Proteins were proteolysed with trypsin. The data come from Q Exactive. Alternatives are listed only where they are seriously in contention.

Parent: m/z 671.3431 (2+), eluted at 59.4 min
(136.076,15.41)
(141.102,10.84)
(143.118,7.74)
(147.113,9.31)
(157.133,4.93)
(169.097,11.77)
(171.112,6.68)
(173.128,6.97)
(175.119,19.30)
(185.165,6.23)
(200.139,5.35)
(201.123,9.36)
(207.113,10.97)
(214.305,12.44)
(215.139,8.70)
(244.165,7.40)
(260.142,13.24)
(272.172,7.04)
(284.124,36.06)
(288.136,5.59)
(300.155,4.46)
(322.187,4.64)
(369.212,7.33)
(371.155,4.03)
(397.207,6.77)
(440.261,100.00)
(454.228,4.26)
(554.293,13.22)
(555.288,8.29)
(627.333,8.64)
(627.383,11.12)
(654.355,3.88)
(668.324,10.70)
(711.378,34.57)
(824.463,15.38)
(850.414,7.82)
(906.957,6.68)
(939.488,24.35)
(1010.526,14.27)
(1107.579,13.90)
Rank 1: FSPADLGVDPAPR
How sure: 99%
Modifications: none | Chemical formula: C60H92N16O19 | Calculated mass: 1340.6725 Da | Precursor mass error: -0.6 ppm | Matched intensity: 69% | Bond coverage: 10 of 12 | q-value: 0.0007 | Precursor neutral mass: 1340.672 Da | Residues the ladder does not order: F1-S2, P10-A11
Annotated peaks:
440.261	y4
284.124	int(PAD)
711.378	y7
939.488	y9
175.119	y1
824.463	y8
1010.526	y10
1107.579	y11
554.293	y11²⁺
169.097	int(PA)
207.113	a2
141.102	int(PA-CO)
555.288	y5
143.118	int(LG-CO)
272.172	y2
397.207	int(PADL)
171.112	int(LG)
300.155	int(ADL)
454.228	int(PADLG)
371.155	int(SPAD)
654.355	y6